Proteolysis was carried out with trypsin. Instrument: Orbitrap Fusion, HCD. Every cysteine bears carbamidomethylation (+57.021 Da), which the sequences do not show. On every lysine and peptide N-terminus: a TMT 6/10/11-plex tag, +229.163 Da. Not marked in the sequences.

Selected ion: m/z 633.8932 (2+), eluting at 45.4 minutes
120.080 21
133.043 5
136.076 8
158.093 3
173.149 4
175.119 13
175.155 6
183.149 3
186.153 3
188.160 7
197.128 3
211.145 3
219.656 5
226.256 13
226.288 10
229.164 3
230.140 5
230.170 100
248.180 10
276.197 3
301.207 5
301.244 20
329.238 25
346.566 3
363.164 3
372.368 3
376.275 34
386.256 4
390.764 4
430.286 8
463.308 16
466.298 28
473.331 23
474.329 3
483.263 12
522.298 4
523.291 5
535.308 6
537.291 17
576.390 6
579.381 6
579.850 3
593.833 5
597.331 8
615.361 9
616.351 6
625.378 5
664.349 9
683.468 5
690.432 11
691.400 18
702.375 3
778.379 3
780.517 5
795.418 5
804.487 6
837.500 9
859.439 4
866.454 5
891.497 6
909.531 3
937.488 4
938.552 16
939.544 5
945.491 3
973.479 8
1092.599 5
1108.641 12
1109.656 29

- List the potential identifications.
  {"VTFNLSK": 0.99}

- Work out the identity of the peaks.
  120.080 imm(F) | 230.170 intact tag | 301.244 a1 | 329.238 b1 | 363.164 internal-TFN | 376.275 y1 | 430.286 b2 | 463.308 y2 | 576.390 y3 | 625.378 p-NH3^2+ | 690.432 y4 | 691.400 b4 | 804.487 b5 | 837.500 y5 | 938.552 y6

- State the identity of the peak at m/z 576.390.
  m/z 576.390 is identified as y3, representing the last 3 residues (LSK), charge 1+.

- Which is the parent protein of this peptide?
  DNA/RNA-binding protein KIN17 (KIN, O60870), residues 203 to 209.

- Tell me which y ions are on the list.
  y1, y2, y3, y4, y5 and y6.